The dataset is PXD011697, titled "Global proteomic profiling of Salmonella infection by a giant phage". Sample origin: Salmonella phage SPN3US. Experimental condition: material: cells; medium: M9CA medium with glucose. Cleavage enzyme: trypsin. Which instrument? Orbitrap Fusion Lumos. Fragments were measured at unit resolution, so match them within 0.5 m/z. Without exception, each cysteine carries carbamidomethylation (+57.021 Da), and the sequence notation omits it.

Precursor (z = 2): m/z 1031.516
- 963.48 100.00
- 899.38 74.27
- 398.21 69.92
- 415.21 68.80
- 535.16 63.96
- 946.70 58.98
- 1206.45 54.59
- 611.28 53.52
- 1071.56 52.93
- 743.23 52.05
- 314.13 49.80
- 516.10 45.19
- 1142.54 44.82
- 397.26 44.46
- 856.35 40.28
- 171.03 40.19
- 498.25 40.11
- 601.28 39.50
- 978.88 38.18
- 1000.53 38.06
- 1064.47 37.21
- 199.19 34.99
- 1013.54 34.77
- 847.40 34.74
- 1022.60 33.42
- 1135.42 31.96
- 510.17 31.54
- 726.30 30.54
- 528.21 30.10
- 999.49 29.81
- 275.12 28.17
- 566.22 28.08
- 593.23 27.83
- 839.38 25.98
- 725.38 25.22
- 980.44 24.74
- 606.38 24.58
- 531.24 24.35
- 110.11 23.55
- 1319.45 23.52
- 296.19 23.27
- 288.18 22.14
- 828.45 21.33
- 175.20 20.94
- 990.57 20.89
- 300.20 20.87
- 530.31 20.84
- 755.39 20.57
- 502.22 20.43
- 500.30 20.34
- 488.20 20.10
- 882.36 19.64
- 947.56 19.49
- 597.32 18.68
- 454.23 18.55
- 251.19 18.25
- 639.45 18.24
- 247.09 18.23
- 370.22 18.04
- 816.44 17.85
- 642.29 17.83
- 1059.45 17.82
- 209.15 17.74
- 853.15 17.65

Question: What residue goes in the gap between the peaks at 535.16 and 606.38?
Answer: The observed gap, 71.22, agrees with the residue mass of alanine (A), 71.04.

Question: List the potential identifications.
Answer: TPTDTLNLAATPM[+15.9949]LAHHIE
ID confidence: confident, 99%

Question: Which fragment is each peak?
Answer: 963.48 y8 | 398.21 y3 | 415.21 b4 | 535.16 y4 | 1206.45 y11 | 611.28 b6-H2O | 743.23 b7 | 516.10 b5 | 856.35 b8 | 171.03 a2 | 498.25 b5-H2O | 601.28 a6 | 1064.47 y9 | 199.19 b2 | 1022.60 prec-H2O++ | 1135.42 y10 | 726.30 b7-NH3 | 839.38 b8-NH3 | 725.38 b7-H2O | 980.44 b10-H2O | 606.38 y5 | 110.11 immonium H | 1319.45 y12 | 828.45 a8 | 300.20 b3 | 488.20 a5 | 882.36 y16++

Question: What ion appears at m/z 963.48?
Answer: The peak at m/z 963.48 is assigned to y8, which represents the last 8 residues (PMLAHHIE), charge 1+.

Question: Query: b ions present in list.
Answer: b2, b3, b4, b5, b7 and b8.

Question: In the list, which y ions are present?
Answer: y3, y4, y5, y8, y9, y10, y11, y12 and y16.

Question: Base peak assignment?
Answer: The peak at m/z 963.48 comes from y8, that is, the last 8 residues (PMLAHHIE), charge 1+.